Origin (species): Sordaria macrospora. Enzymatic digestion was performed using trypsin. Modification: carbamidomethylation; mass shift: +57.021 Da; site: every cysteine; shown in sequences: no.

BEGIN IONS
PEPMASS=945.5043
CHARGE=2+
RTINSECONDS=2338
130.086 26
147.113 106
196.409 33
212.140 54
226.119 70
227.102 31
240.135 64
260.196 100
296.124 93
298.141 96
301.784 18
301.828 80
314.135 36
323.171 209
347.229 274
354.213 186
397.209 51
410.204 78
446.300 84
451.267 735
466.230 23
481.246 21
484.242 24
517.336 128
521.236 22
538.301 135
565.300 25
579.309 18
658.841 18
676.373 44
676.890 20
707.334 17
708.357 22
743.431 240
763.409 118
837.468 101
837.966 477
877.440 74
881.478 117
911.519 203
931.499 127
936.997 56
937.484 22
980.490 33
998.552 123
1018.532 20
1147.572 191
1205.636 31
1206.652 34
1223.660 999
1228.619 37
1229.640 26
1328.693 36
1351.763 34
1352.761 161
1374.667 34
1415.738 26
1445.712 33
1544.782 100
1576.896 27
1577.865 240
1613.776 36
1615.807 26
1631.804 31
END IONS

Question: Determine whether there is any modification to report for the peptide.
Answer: Yes, report acetylation on the N-terminus.

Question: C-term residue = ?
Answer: Lysine (K)

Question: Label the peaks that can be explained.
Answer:
y1: 147.113
y2: 260.196
y3: 347.229
y4: 446.300
y5: 517.336
y7: 743.431
y9: 911.519
y10: 998.552
y12: 1223.660
y13: 1351.763
y13++: 676.373
y15: 1576.896
y16++: 837.468
b3: 314.135
b11: 1147.572
y1-NH3: 130.086
y12-H2O: 1205.636
y12-NH3: 1206.652
b3-H2O: 296.124
b5-H2O: 521.236
b9-H2O++: 481.246
b16-NH3: 1613.776
precursor-NH3++: 936.997
int PQ: 226.119
int PE: 227.102
int APE: 298.141
int PPQ: 323.171
int PQK: 354.213
int PEAV: 397.209
int SPPQ: 410.204
int PPQK: 451.267
int PAPEA: 466.230
int PEAVS: 484.242
int PAPEAV: 565.300

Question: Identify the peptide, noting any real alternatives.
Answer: [+42.0106]-SSPPQKPQSPAPEAVSLK 99%

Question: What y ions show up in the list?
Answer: y1, y2, y3, y4, y5, y7, y9, y10, y12, y13, y15 and y16.